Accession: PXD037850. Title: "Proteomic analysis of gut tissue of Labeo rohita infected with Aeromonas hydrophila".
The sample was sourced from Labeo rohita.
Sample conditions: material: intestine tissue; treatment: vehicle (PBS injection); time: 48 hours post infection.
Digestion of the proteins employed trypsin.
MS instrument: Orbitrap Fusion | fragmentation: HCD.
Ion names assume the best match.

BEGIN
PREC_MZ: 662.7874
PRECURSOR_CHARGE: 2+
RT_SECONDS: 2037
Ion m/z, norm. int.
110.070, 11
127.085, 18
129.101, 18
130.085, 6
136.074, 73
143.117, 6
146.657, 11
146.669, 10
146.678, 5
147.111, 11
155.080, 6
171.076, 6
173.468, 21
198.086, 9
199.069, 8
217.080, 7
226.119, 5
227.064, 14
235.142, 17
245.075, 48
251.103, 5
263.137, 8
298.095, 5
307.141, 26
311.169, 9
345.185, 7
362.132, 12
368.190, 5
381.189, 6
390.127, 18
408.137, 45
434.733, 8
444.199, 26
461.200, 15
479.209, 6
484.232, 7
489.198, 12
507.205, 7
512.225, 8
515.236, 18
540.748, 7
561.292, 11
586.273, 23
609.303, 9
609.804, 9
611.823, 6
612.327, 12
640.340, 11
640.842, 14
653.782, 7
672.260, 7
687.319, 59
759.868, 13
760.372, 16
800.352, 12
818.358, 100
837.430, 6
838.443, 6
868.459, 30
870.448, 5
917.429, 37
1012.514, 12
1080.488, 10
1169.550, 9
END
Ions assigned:
147.111 → y1 +K
307.141 → y2 +C[Carbamidomethyl]
444.199 → y3 +H
515.236 → y4 +A
586.273 → y5 +A
687.319 → y6 +T
818.358 → y7 +M
917.429 → y8 +V
1080.488 → y9 +Y
540.748 → y9 2+
245.075 → b2 +ED
408.137 → b3 +Y
507.205 → b4 +V
129.101 → y1-H2O
130.085 → y1-NH3
800.352 → y7-H2O
227.064 → b2-H2O
390.127 → b3-H2O
489.198 → b4-H2O
217.080 → a2
479.209 → a4
653.782 → precursor-H2O 2+
235.142 → YV-CO internal
263.137 → YV internal
298.095 → HC[Carbamidomethyl] internal
110.070 → Imm-H
136.074 → Imm-Y
Proposed sequence: EDYVMTAAHC[Carbamidomethyl]K
Confidence: firm
Chemical formula: C55H85N15O19S2; Matched intensity: 64%; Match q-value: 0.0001